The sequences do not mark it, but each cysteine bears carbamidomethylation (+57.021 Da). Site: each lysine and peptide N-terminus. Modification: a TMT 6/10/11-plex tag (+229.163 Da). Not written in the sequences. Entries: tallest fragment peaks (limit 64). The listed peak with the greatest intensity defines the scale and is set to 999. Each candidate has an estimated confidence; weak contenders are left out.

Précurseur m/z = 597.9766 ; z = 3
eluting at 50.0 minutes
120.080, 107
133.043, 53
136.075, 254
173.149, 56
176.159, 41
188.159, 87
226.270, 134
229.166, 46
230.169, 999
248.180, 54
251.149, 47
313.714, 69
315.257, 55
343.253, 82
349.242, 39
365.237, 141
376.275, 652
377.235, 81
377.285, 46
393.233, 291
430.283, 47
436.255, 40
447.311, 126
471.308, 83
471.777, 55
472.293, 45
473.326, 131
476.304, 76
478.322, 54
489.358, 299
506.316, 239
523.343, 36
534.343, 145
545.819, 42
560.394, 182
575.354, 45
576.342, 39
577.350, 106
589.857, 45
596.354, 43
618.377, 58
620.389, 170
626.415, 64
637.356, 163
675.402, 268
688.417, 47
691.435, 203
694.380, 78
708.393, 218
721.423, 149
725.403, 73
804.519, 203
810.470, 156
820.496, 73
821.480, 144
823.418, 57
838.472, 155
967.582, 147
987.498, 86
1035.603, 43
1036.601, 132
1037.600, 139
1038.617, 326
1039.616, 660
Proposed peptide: IGAFGYMECSAK
Match probability: 99%
Molecular formula: C74[13C]8H128N16[15N]2O22S2; Calculated mass: 1790.9101 Da; Explained intensity: 37%; Backbone bonds with an ion: 10 of 11; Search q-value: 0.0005; Protein: Transforming protein RhoA (RHOA, P61586); Residues whose order the peaks leave open: G2-A3
Fragment ions:
120.080 immonium F
133.043 immonium C(cam)
136.075 immonium Y
230.169 whole tag
315.257 a1
343.253 b1
376.275 y1
430.283 y2-NH3
447.311 y2
471.308 b3
534.343 y3
618.377 b4
675.402 b5
694.380 y4
810.470 a6
823.418 y5
838.472 b6

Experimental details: The sample derives from Homo sapiens. Recorded for this sample: strain: SaOS-2; material: osteosarcoma cells; tmt mix: MST4 overexpression and empty vector control, three replicates each. Protein cleavage by trypsin. Acquired on Orbitrap Fusion with HCD.